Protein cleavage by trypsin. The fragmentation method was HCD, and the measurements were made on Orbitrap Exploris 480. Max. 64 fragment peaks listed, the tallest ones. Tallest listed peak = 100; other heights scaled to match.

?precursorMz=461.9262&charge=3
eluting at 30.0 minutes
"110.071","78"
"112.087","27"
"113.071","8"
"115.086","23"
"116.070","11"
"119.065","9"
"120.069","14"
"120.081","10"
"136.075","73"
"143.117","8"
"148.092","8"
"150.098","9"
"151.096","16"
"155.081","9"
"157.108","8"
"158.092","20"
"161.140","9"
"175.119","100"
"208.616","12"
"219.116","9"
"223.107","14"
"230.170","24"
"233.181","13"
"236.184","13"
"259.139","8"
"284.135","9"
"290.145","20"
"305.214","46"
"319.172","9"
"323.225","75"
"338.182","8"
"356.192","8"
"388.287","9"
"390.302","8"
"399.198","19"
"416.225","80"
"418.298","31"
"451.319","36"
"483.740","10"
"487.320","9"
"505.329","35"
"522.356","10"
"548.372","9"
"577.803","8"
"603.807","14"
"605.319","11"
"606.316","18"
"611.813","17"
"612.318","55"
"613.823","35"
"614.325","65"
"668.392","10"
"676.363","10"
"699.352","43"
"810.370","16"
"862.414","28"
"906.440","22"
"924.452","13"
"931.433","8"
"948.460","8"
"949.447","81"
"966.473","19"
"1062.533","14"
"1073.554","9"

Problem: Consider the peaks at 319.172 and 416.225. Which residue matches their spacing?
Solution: Taking the difference yields 97.053, in agreement with proline (P), residue mass 97.053.

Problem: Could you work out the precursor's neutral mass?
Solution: 1382.757 Da, i.e. (m/z − 1.00728) × 3.

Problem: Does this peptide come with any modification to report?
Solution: Yes. Modification(s): a TMTpro tag on the N-terminus.

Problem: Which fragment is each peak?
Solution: 112.087: imm R-17; 136.075: imm Y; 155.081: int(PG); 157.108: y1-18; 158.092: y1-17; 175.119: y1; 208.616: y4^2+; 305.214: intact tag; 319.172: y3; 390.302: a1; 399.198: y4-17; 416.225: y4; 418.298: b1; 483.740: y9^2+; 487.320: b2-18; 505.329: b2; 612.318: y6-17; 668.392: b3; 699.352: y7-17; 862.414: y8-17; 948.460: y9-18; 949.447: y9-17; 966.473: y9

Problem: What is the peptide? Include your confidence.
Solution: (tmtpro)-LSYSGRPGSR
Posterior probability: 99%

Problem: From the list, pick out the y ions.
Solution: y1, y3, y4 and y9.

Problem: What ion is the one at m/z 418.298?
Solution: m/z 418.298 is b1: the first residue (L), charge 1+.